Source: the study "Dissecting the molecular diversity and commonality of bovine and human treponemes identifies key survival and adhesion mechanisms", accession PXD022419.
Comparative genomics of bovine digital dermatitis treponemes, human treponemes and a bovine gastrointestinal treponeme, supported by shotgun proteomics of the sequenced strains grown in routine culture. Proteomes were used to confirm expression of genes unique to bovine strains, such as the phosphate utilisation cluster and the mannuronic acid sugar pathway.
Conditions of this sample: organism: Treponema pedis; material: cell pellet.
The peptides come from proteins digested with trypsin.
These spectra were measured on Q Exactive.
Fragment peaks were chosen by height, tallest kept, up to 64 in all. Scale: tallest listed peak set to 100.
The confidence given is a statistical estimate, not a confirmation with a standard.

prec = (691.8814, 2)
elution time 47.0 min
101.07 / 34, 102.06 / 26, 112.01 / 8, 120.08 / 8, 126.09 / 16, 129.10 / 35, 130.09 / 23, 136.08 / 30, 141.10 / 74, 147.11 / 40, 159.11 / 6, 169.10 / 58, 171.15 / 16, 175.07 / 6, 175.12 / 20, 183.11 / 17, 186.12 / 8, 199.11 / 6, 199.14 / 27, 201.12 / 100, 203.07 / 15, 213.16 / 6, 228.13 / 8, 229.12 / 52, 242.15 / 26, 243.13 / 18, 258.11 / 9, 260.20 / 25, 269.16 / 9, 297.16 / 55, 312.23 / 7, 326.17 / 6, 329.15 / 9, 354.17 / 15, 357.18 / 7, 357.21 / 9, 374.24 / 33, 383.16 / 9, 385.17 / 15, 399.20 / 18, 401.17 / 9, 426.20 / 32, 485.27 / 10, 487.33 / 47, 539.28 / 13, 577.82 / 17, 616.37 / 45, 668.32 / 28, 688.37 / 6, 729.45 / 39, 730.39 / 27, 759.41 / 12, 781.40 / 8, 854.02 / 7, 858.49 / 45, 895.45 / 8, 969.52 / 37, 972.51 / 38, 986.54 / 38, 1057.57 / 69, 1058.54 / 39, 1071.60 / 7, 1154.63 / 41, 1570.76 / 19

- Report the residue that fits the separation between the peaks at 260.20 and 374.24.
  They sit 114.04 apart, and that matches asparagine (N) (residue mass 114.04).

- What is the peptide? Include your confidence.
  VEPAQELELNLK (firm, 99%)

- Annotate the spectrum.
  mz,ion
101.07,immonium Q
102.06,immonium E
129.10,y1-18
130.09,y1-17
141.10,int(PA-28)
147.11,y1
169.10,int(PA)
201.12,a2
228.13,int(LN)
229.12,b2
243.13,int(EL)
258.11,int(QE)
260.20,y2
297.16,int(PAQ)
326.17,b3
329.15,int(AQE)
357.18,int(ELN)
357.21,y3-17
374.24,y3
426.20,int(EPAQ)
485.27,y8-17^2
487.33,y4
539.28,int(PAQEL)
577.82,y10^2
616.37,y5
668.32,int(PAQELE)
729.45,y6
858.49,y7
969.52,y8-17
1154.63,y10